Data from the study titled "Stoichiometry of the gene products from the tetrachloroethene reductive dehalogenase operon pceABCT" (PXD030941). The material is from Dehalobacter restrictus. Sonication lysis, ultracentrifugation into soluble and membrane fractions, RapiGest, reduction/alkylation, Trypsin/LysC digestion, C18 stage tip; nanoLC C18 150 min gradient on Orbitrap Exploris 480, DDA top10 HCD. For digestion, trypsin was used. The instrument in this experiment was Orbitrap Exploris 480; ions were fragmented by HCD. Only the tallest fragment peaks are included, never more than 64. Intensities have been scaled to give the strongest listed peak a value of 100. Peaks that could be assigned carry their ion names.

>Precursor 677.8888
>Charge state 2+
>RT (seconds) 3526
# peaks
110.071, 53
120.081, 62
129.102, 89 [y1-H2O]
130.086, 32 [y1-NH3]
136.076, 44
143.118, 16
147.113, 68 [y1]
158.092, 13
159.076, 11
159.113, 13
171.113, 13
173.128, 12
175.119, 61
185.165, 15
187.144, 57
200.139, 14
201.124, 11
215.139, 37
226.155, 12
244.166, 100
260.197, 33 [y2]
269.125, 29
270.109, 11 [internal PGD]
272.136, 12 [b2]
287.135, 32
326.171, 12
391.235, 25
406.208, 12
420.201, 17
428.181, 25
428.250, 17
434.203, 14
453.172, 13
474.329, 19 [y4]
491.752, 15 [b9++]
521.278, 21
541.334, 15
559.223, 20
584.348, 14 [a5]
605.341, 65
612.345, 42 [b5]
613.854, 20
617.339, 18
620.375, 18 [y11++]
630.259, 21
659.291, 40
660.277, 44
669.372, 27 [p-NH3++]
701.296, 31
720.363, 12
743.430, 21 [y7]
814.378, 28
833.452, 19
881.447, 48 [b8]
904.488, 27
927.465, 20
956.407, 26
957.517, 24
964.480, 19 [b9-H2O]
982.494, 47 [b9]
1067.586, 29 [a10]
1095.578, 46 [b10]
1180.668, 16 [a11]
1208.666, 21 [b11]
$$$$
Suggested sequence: DRLNIPGDTLLK
Estimated probability: 0.99
Modifications: none
Monoisotopic mass: 1353.7616 Da
Share of listed intensity explained: 34%
Bond coverage: 7 of 11
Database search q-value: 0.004
Cleavage: one end was not made by the enzyme